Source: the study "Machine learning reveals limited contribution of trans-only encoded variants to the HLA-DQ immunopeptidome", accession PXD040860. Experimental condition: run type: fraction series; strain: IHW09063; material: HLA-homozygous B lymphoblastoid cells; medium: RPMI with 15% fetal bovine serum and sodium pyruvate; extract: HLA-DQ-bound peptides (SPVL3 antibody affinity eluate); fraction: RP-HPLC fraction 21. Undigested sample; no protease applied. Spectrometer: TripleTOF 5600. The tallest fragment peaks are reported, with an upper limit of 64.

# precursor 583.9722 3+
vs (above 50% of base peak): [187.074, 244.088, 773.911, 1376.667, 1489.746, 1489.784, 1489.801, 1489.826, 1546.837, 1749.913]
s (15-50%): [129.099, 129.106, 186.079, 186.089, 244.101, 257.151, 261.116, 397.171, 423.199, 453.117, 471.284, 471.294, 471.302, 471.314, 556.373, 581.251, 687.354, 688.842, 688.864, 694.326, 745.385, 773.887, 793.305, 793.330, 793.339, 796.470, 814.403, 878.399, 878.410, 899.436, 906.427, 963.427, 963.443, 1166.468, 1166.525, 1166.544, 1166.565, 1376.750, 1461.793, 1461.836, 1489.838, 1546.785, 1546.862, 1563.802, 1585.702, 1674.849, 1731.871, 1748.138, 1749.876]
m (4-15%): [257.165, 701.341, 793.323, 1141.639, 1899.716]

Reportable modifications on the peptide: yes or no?
Yes, list oxidation on M11.

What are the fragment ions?
y2-H2O (186.089), y2-NH3 (187.074), y3-NH3 (244.088), b2 (257.165), y3 (261.116), b4 (471.294), int(YRNM[+15.9949]) (581.251), b11 2+ (688.864), b12 2+ (745.385), b13 2+ (773.911), int(PDYRNM[+15.9949]) (793.330), b7 (796.470), y10 (1166.525), b11 (1376.667), a12 (1461.793), b12 (1489.784), b13 (1546.785), b14 (1674.849), precursor (1749.913)

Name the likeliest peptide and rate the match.
KQTIIPDYRNM[+15.9949]IGQG 0.99

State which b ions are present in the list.
b2, b4, b7, b11, b12, b13 and b14.

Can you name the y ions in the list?
y3 and y10.

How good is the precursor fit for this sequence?
Calc. m/z 583.9699, error +3.9 ppm.

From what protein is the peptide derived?
Immunoglobulin heavy constant gamma 1 (IGHG1, P01857), residues 384 to 398 (not unique: other genes encoding it, 1).